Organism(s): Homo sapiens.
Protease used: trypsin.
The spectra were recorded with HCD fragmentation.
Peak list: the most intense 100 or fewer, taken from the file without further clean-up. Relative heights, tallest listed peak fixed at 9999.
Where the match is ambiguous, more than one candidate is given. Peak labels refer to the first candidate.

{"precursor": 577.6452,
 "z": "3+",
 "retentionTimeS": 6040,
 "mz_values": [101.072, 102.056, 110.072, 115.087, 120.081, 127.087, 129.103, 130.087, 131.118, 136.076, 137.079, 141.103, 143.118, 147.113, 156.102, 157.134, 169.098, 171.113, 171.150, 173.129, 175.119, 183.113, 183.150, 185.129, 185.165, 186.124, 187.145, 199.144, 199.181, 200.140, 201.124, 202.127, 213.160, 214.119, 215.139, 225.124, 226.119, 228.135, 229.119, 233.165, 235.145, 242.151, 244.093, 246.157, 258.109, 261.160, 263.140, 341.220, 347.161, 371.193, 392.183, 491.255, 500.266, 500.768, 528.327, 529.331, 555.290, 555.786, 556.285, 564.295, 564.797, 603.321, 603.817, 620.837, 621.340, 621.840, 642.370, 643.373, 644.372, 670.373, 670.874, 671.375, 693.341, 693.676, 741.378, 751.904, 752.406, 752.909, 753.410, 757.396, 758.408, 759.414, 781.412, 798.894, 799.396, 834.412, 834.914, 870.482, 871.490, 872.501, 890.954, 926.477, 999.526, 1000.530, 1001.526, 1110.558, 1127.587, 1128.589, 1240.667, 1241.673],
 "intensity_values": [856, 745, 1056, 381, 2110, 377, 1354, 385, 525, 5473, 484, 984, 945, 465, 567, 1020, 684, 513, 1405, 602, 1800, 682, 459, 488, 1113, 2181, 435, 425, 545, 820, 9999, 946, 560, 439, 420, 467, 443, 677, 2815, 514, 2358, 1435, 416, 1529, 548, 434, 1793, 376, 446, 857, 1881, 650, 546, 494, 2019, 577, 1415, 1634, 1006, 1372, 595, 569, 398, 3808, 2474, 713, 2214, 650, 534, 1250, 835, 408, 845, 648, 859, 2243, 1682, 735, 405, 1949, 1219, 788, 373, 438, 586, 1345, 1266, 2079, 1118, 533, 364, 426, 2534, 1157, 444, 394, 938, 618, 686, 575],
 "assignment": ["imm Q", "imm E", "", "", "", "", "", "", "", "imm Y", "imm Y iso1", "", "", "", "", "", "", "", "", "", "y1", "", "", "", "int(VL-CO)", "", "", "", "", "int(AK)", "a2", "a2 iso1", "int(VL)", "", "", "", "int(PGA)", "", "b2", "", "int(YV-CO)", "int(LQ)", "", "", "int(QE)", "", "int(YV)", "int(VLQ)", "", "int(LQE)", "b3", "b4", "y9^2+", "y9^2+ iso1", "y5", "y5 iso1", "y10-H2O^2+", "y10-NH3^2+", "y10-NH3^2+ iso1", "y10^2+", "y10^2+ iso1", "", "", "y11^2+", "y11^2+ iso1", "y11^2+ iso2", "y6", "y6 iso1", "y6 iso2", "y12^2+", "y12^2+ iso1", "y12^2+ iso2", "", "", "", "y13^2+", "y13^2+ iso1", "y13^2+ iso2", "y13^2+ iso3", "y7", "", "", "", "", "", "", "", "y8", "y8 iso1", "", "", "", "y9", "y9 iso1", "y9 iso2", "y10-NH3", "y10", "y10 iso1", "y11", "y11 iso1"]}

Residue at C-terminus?
It is arginine (R).

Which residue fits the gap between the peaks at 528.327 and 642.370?
The distance between the peaks is 114.043, which fits the residue mass of asparagine (N), 114.043.

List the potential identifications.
{"N[Deamidated]IYVLQELDNPGAKR": 0.99}

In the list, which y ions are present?
y1, y5, y6, y7, y8, y9, y10, y11, y12 and y13.

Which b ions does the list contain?
b2, b3 and b4.

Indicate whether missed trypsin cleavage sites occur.
1 found, after K14.